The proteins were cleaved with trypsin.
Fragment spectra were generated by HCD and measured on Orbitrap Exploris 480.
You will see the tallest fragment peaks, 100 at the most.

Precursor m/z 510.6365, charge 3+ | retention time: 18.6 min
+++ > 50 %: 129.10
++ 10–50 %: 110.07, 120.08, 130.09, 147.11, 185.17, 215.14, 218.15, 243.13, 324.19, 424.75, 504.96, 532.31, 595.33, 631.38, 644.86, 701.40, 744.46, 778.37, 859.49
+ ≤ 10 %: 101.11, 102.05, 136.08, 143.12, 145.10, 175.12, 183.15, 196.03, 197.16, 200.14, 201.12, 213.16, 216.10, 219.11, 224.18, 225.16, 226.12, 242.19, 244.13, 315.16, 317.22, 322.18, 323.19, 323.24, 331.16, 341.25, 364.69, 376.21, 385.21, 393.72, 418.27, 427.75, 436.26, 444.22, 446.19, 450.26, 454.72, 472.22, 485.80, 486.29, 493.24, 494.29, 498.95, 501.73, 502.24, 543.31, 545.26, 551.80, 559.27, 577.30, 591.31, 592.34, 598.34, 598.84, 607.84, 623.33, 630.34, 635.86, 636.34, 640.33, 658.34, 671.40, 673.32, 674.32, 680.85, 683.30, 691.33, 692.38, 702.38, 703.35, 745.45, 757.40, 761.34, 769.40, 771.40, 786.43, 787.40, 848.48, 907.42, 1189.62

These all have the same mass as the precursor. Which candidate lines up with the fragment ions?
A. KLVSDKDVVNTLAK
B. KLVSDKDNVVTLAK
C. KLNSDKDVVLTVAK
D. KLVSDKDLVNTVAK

The answer is KLVSDKDLVNTVAK, option D. The b and y ions that match come to 17 for A, 17 for B, 8 for C and 20 for D.

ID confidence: 99%
Fragment assignments: 147.11 y1 +K | 218.15 y2 +A | 317.22 y3 +V | 418.27 y4 +T | 532.31 y5 +N | 631.38 y6 +V | 744.46 y7 +L | 859.49 y8 +D | 494.29 y9++ +K | 551.80 y10++ +D | 595.33 y11++ +S | 644.86 y12++ +V | 701.40 y13++ +L | 242.19 b2 +KL | 341.25 b3 +V | 543.31 b5 +SD | 671.40 b6 +K | 786.43 b7 +D | 393.72 b7++ | 450.26 b8++ +L | 129.10 y1-H2O | 130.09 y1-NH3 | 200.14 y2-H2O | 201.12 y2-NH3 | 635.86 y12-H2O++ | 636.34 y12-NH3++ | 224.18 b2-H2O | 225.16 b2-NH3 | 323.24 b3-H2O | 769.40 b7-NH3 | 385.21 b7-NH3++ | 598.34 b11-H2O++ | 598.84 b11-NH3++ | 101.11 a1 | 504.96 parent-NH3+++ | 185.17 LV-CO internal | 213.16 LV internal | 216.10 NT internal | 244.13 DK internal | 315.16 VNT internal | 331.16 SDK internal | 446.19 SDKD internal